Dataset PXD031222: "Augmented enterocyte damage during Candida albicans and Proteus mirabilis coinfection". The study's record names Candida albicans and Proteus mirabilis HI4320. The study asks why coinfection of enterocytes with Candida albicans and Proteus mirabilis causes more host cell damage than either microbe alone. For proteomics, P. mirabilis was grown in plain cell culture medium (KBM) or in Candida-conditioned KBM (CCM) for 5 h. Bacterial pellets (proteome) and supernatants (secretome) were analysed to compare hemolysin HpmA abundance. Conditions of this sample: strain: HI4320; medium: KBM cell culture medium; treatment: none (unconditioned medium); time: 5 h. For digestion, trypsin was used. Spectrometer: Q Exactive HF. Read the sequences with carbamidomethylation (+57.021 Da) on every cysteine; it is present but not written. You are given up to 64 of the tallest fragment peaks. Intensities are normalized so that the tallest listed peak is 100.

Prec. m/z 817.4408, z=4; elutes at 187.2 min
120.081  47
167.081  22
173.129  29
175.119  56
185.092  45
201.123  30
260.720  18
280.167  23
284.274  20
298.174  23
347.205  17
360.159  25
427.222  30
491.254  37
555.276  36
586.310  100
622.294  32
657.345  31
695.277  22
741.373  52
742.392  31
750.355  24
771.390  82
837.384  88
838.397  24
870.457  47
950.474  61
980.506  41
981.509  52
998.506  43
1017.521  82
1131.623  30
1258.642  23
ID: VPTNTDILGSIALSSLPSIEQIFVNAPAGWR
Est. probability: 90%
Mods: none; Chemical formula: C148H236N38O45; Theoretical neutral mass: 3265.7347 Da; Mass error: -0.2 ppm; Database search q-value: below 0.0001; Protein: Glutamate synthase [NADPH] large chain (gltB, B4EXM7); Taxon: Proteus mirabilis
Ion assignments:
ion	m/z
y1	175.119
y5	586.310
y6	657.345
y7	771.390
y8	870.457
y9	1017.521
b3	298.174
b7	741.373
b10	998.506
y8-NH3(2+)	427.222
y13-NH3(2+)	742.392
b3-H2O	280.167
b10-H2O	980.506
int PS-H2O	167.081
int SI-CO	173.129
int PS	185.092
int SI	201.123
int PSIEQ	555.276
F immonium	120.081